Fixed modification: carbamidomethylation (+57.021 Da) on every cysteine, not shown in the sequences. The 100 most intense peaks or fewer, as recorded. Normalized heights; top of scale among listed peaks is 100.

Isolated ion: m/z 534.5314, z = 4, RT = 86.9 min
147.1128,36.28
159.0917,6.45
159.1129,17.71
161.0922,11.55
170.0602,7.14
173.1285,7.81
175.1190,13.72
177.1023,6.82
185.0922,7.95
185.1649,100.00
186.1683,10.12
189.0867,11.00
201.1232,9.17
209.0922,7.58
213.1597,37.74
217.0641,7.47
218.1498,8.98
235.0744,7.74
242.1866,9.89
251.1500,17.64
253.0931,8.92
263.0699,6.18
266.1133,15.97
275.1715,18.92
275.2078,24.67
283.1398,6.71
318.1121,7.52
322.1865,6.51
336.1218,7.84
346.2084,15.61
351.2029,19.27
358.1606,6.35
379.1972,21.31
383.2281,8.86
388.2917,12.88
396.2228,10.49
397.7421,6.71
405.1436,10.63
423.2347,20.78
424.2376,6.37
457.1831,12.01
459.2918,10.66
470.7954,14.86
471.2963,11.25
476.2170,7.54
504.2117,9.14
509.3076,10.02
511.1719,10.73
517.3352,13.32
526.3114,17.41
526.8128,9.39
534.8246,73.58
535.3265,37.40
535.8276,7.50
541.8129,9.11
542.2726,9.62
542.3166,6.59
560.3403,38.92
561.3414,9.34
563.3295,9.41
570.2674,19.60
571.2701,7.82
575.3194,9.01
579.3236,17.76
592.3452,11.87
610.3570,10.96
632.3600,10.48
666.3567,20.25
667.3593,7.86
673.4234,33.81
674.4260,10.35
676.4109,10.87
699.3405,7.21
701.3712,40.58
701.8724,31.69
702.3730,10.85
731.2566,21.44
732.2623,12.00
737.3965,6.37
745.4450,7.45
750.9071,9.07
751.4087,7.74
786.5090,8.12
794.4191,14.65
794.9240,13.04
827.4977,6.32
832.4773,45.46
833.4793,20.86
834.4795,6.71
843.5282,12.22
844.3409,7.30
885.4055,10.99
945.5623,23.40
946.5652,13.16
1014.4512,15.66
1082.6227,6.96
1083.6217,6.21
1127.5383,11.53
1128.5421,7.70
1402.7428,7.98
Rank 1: VLSTM(ox)SVGFDHLSLDELKK
How sure: 0.99
Calculated mass: 2134.0980 Da | Backbone bonds with an ion: 13 of 18 | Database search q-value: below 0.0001 | Protein: Glyoxylate reductase/hydroxypyruvate reductase (grhprb, A0A8C4IWT2) | Position in protein: 108-126 | Species: Dicentrarchus labrax | Observed mass: 2134.096 Da
Identified fragments: 147.1128 y1, 185.1649 a2, 186.1683 a2 M+1, 213.1597 b2, 275.2078 y2, 318.1121 STM(ox)-H2O internal, 336.1218 STM(ox) internal, 358.1606 LDE internal, 383.2281 b4-H2O, 388.2917 y3, 457.1831 GFDH internal, 517.3352 y4, 541.8129 y9++, 542.3166 y9++ M+1, 632.3600 y5, 701.3712 y12++, 701.8724 y12++ M+1, 702.3730 y12++ M+2, 745.4450 y6, 750.9071 y13++, 751.4087 y13++ M+1, 794.4191 y14++, 794.9240 y14++ M+1, 832.4773 y7, 833.4793 y7 M+1, 834.4795 y7 M+2, 945.5623 y8, 946.5652 y8 M+1, 1082.6227 y9, 1083.6217 y9 M+1

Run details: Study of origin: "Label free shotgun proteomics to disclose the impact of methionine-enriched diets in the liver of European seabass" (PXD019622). Sample from Dicentrarchus labrax. European seabass juveniles were fed plant-based diets with four dietary methionine levels (0.77%, 1%, 1.36% and 1.66% w/w; 1% is the reference diet) for 85 days in triplicate tanks. Liver proteomes of three fish per tank (nine per diet) were compared by label-free shotgun proteomics to assess the hepatic response to methionine supplementation. Conditions of this sample: material: liver; time: 85 days of feeding. Proteolytic enzyme: trypsin. Source instrument: Q Exactive.